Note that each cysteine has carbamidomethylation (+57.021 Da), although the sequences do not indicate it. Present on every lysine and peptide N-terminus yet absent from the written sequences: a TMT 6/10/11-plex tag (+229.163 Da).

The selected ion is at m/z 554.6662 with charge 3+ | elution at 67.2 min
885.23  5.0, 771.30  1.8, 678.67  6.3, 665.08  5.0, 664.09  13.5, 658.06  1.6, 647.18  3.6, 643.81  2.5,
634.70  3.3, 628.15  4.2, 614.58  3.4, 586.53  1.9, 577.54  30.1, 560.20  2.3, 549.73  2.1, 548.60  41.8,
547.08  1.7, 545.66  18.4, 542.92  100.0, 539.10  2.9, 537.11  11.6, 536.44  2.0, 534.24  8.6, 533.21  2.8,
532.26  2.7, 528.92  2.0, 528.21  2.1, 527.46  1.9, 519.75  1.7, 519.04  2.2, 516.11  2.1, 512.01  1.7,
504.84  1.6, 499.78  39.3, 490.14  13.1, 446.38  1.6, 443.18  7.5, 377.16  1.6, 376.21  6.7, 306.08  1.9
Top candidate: SLEVLNLSSNK - very high
Modified residues: only the fixed ones; Formula: C67[13C]8H130N16[15N]2O23; Calculated monoisotopic mass: 1660.9765 Da; Backbone bonds with an ion: 6 of 10; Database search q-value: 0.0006; Protein: Oligodendrocyte-myelin glycoprotein (Omg, Q63912); Protein positions: 147-157; Taxon: Mus musculus; Precursor neutral mass: 1660.977 Da
Peaks accounted for:
542.92  b8(2+)
548.60  p-H2O(3+)
499.78  b7(2+)
577.54  b9-H2O(2+) or y3
664.09  y4
490.14  y2
534.24  b8-H2O(2+)
443.18  b6(2+)
376.21  y1
885.23  b6
665.08  y4 M+1
647.18  y4-NH3
634.70  b10-H2O(2+)
643.81  b10(2+)
560.20  y3-NH3
771.30  b5
377.16  y1 M+1

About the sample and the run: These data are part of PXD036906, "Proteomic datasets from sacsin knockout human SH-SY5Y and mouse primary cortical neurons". The sample is from Mus musculus. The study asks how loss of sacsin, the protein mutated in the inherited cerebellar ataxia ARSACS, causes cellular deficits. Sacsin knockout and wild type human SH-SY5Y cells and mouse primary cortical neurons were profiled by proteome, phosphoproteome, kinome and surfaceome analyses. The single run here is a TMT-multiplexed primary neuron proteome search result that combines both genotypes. The protease here was trypsin. Frag. method: CID. Fragment m/z values are accurate only to about 0.5.